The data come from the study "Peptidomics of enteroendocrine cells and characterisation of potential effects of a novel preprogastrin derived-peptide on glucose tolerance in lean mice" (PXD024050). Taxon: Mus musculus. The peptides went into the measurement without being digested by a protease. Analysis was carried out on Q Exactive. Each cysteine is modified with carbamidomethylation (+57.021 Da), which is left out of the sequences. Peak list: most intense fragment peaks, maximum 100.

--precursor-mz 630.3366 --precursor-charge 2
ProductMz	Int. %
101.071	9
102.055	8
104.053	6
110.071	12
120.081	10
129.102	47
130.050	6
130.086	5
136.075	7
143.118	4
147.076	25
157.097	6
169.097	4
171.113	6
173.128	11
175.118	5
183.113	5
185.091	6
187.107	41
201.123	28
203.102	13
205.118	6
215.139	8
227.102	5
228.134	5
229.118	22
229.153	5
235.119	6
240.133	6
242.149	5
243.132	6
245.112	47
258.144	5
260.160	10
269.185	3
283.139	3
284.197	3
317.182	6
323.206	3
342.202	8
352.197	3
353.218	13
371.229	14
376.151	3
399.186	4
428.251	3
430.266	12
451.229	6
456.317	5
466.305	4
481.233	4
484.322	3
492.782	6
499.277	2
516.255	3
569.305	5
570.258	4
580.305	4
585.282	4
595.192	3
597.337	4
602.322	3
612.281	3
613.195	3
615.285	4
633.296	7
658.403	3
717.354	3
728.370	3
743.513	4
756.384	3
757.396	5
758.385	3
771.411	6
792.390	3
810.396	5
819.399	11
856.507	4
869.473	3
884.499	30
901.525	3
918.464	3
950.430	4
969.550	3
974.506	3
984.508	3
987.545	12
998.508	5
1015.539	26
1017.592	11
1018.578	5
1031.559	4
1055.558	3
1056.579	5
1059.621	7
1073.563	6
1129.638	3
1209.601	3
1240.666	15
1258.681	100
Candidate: VELVPHPETAPA (very strong, 99%)
Calculated monoisotopic mass: 1258.6558 Da
Matched intensity: 19%
Cleavages seen: 6 of 11
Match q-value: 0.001
Protein's organism: Mus musculus
Measured neutral mass: 1258.659 Da
Order not shown by the fragments: V1-E2, P5-H6, P7-T9, P11-A12
What each peak is: y2 = 187.107 | y3 = 258.144 | y6 = 585.282 | y8 = 819.399 | y9 = 918.464 | y10 = 1031.559 | b2 = 229.118 | b3 = 342.202 | b10 = 1073.563 | y2-H2O = 169.097 | y3-H2O = 240.133 | b9-H2O = 984.508 | b10-H2O = 1055.558 | a2 = 201.123 | immonium E = 102.055 | immonium H = 110.071